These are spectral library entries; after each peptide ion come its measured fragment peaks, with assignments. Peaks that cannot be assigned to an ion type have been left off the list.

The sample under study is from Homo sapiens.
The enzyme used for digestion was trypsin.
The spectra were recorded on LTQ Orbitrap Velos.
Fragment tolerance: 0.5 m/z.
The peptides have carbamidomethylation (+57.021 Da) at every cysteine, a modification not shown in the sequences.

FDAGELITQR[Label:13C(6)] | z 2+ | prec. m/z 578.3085
BEGIN PEAKS
181.16 / 26 y1
235.06 / 71 a2
263.05 / 213 b2
309.19 / 88 y2
334.08 / 115 b3
373.13 / 39 b4-H2O
391.16 / 51 b4
410.21 / 788 y3
411.24 / 34 y3 isotope
447.22 / 172 y8 2+
520.19 / 337 b5
523.31 / 670 y4
568.97 / 1000 precursor-H2O 2+
615.26 / 97 b6-H2O
633.23 / 294 b6
636.38 / 724 y5
637.36 / 72 y5 isotope
718.38 / 74 a7
746.32 / 412 b7
765.40 / 196 y6
822.41 / 391 y7
823.39 / 38 y7 isotope
829.35 / 35 b8-H2O
847.36 / 69 b8
893.42 / 601 y8
894.41 / 88 y8 isotope
975.35 / 66 b9
1008.43 / 97 y9
END PEAKS
Conf.: secure

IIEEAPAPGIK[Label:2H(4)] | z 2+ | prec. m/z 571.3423
BEGIN PEAKS
199.11 / 139 a2
227.12 / 216 b2
356.18 / 82 b3
418.26 / 194 y4
458.23 / 166 y9 2+
485.27 / 130 b4
556.20 / 585 b5
562.34 / 426 precursor-H2O 2+
586.35 / 870 y6
657.38 / 262 y7
724.35 / 128 b7
786.41 / 299 y8
915.44 / 1000 y9
991.46 / 63 b10
END PEAKS
Conf.: secure

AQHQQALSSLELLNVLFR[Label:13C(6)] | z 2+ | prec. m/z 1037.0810
BEGIN PEAKS
654.36 / 247 y5
664.28 / 141 b6
767.42 / 162 y6
777.36 / 255 b7
864.42 / 159 b8
880.49 / 232 y7
937.58 / 1000 y16 2+
1009.53 / 361 y8
1010.62 / 169 y8 isotope
1122.58 / 170 y9
1193.48 / 176 b11
1209.61 / 333 y10
1210.65 / 132 y10 isotope
1296.63 / 611 y11
1297.64 / 207 y11 isotope
1306.56 / 161 b12
1409.67 / 313 y12
1410.68 / 131 y12 isotope
1419.64 / 260 b13
1420.66 / 191 b13 isotope
1480.68 / 310 y13
1481.65 / 164 y13 isotope
1608.72 / 263 y14
1609.74 / 101 y14 isotope
1632.64 / 122 b15
1736.76 / 123 y15
END PEAKS
Conf.: secure

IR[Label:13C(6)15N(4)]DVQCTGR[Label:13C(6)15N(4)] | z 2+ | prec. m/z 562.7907
BEGIN PEAKS
185.09 / 22 y1
242.14 / 16 y2
263.16 / 57 b2-NH3
280.18 / 39 b2
377.24 / 31 b3-H2O
395.23 / 74 b3
494.29 / 58 b4
553.58 / 1000 precursor-H2O 2+
622.34 / 61 b5
631.27 / 56 y5
730.32 / 129 y6
731.30 / 37 y6 isotope
782.37 / 24 b6
845.35 / 185 y7
846.34 / 63 y7 isotope
883.40 / 29 b7
940.40 / 49 b8
941.40 / 21 b8 isotope
END PEAKS
Conf.: secure